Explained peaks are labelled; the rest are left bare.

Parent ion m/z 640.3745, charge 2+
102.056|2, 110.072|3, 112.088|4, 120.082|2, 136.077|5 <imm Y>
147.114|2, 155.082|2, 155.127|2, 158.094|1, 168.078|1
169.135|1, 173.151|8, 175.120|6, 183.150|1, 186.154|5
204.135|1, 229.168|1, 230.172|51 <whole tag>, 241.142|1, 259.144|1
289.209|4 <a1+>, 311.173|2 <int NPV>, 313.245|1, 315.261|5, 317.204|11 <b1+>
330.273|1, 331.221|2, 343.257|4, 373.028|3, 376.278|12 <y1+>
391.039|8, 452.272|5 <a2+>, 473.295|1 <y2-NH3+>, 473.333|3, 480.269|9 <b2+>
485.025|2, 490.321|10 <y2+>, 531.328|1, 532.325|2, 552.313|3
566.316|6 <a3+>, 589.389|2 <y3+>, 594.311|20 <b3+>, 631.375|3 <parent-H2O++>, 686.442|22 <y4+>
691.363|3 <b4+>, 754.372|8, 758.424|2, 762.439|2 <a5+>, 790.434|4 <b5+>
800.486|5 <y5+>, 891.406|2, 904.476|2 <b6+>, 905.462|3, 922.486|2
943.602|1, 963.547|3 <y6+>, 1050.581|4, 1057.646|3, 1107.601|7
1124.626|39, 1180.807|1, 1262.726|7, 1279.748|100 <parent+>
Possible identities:
#1 [TMT6plex]-SYNPVNK[TMT6plex] (confidence 0.99)
Monoisotopic mass: 1278.7338 Da
Precursor mass error: +0.5 ppm
Intensity explained: 64%
Bond coverage: 6 of 6
Neutral mass: 1278.734 Da
Order not fixed by the main ion series: none

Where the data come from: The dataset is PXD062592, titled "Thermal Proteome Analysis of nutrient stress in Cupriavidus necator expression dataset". Material from Cupriavidus necator H16 was analysed. The sample: strain: H16; material: cells. The protease here was trypsin. MS used: Q Exactive. Multiply charged fragments may be listed at their singly charged m/z, since the data were charge-deconvoluted.